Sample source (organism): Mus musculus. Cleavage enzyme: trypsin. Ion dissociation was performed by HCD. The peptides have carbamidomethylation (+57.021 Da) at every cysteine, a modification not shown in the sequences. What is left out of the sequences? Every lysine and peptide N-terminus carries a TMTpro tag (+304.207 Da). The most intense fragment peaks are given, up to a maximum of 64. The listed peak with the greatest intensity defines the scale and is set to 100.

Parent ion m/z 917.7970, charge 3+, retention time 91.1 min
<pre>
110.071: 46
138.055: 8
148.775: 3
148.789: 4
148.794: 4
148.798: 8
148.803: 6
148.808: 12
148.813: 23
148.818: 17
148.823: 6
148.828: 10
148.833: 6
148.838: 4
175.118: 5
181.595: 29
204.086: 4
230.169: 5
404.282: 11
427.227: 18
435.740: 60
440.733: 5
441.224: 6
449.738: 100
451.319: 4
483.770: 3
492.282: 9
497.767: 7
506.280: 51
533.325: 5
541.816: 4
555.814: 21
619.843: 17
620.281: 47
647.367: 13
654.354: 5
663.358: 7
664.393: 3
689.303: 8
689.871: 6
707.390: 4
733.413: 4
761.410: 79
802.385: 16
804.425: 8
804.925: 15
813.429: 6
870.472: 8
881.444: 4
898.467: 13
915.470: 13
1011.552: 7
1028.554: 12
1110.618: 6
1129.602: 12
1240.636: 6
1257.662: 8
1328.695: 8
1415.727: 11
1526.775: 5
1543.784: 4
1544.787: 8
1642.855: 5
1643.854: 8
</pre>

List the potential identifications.
#1 VENNHLVQSAQTLLLS[Phospho]PCTSR - secure

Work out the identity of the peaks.
110.071 imm H
175.118 y1
404.282 b1
440.733 b5-H2O²⁺
441.224 b5-NH3²⁺
449.738 b5²⁺
497.767 b6-NH3²⁺
506.280 b6²⁺
533.325 b2
555.814 b7²⁺
619.843 b8²⁺
620.281 y5
647.367 b3
654.354 b9-H2O²⁺
663.358 b9²⁺
689.303 y6-H3PO4
689.871 b10-H2O²⁺
733.413 a4
761.410 b4
802.385 y7-H3PO4
804.425 b12-H2O²⁺
804.925 b12-NH3²⁺
813.429 b12²⁺
870.472 a5
881.444 b5-NH3
898.467 b5
915.470 y8-H3PO4
1011.552 b6
1028.554 y9-H3PO4
1110.618 b7
1129.602 y10-H3PO4
1257.662 y11-H3PO4
1328.695 y12-H3PO4
1415.727 y13-H3PO4
1543.784 y14-H3PO4
1642.855 y15-H3PO4
1643.854 y15-H3PO4+i

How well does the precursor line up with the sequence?
-2.0 ppm, based on a calculated m/z of 917.7988.

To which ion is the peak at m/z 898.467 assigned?
Peak m/z 898.467 -> b5: the first 5 residues (VENNH), charge 1+.

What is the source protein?
Alpha-protein kinase 3 (Alpk3, Q924C5), residues 1017 to 1037.

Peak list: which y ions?
y1 and y5.